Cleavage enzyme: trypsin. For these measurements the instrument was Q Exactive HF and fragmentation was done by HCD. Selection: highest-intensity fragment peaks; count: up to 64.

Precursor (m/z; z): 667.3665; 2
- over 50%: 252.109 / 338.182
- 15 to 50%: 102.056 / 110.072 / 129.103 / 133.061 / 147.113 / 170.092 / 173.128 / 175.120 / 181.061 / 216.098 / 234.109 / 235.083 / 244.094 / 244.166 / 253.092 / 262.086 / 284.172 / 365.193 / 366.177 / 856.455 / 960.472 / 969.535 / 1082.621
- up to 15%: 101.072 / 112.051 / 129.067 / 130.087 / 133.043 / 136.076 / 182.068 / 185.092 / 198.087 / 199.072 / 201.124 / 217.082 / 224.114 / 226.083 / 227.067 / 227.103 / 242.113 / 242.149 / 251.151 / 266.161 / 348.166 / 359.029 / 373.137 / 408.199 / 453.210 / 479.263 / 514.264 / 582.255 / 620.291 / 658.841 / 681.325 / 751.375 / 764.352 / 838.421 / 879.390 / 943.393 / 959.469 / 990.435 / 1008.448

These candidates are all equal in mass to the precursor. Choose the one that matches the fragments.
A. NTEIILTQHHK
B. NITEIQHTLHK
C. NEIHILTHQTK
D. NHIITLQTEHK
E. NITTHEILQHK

Selected: D, NHIITLQTEHK.

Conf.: 0.99
Assignments:
b(2): 252.109
b(2)-NH3: 235.083
b(3): 365.193
y(8): 969.535
immonium H: 110.072
y(1)-H2O: 129.103
y(1): 147.113
y(9): 1082.621
immonium E: 102.056
y(7): 856.455
y(2): 284.172
immonium Q: 101.072
b(3)-NH3: 348.166
y(1)-NH3: 130.087
a(2): 224.114
y(2)-H2O: 266.161
y(4): 514.264